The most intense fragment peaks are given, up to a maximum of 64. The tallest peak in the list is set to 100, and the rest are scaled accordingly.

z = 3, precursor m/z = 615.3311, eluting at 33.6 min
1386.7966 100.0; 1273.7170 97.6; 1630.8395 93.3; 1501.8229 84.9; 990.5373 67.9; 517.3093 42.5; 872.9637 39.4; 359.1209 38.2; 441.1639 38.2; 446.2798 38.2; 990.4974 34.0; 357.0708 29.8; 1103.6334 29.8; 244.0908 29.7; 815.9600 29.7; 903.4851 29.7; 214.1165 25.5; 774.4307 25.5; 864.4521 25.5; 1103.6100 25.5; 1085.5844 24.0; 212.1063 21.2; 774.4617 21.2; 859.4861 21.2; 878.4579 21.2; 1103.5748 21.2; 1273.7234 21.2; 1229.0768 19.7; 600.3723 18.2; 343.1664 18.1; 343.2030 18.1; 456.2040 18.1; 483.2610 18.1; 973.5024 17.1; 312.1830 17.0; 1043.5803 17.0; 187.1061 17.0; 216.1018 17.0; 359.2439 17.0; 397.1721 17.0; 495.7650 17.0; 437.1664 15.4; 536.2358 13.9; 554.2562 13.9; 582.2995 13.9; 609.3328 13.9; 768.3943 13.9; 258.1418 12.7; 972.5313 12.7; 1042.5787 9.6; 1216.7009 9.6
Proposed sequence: VNEDLGLLSEEKASAIR - very high, 99%
Molecular formula: C78H134N22O29
Monoisotopic mass: 1842.9687 Da
Mass error: +1.5 ppm
Share of listed intensity explained: 62%
Cleavages seen: 13 of 16
Organism: Escherichia coli
Measured neutral mass: 1842.971 Da
Marked peaks:
1386.7966 100.0 "y13"; 1273.7170 97.6 "y12"; 1630.8395 93.3 "y15"; 1501.8229 84.9 "y14"; 990.5373 67.9 "y9"; 517.3093 42.5 "y5"; 872.9637 39.4 "y16 2+"; 359.1209 38.2 "internal-NED"; 441.1639 38.2 "b4-NH3"; 446.2798 38.2 "y4"; 990.4974 34.0 "none"; 357.0708 29.8 "none"; 1103.6334 29.8 "none"; 244.0908 29.7 "none"; 815.9600 29.7 "none"; 903.4851 29.7 "y8"; 214.1165 25.5 "b2"; 774.4307 25.5 "none"; 864.4521 25.5 "y16-NH3 2+"; 1103.6100 25.5 "y10"; 1085.5844 24.0 "y10-H2O"; 212.1063 21.2 "none"; 774.4617 21.2 "y7"; 859.4861 21.2 "none"; 878.4579 21.2 "none"; 1103.5748 21.2 "none"; 1273.7234 21.2 "none"; 1229.0768 19.7 "none"; 600.3723 18.2 "none"; 343.1664 18.1 "b3"; 343.2030 18.1 "none"; 456.2040 18.1 "none"; 483.2610 18.1 "none"; 973.5024 17.1 "y9-NH3"; 312.1830 17.0 "none"; 1043.5803 17.0 "none"; 187.1061 17.0 "none"; 216.1018 17.0 "none"; 359.2439 17.0 "y3"; 397.1721 17.0 "none"; 495.7650 17.0 "y9 2+"; 437.1664 15.4 "none"; 536.2358 13.9 "none"; 554.2562 13.9 "b5-NH3"; 582.2995 13.9 "none"; 609.3328 13.9 "parent-H2O 3+"; 768.3943 13.9 "none"; 258.1418 12.7 "none"; 972.5313 12.7 "none"; 1042.5787 9.6 "none"; 1216.7009 9.6 "y11"

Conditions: The sample was digested using trypsin. Spectra from TripleTOF 5600.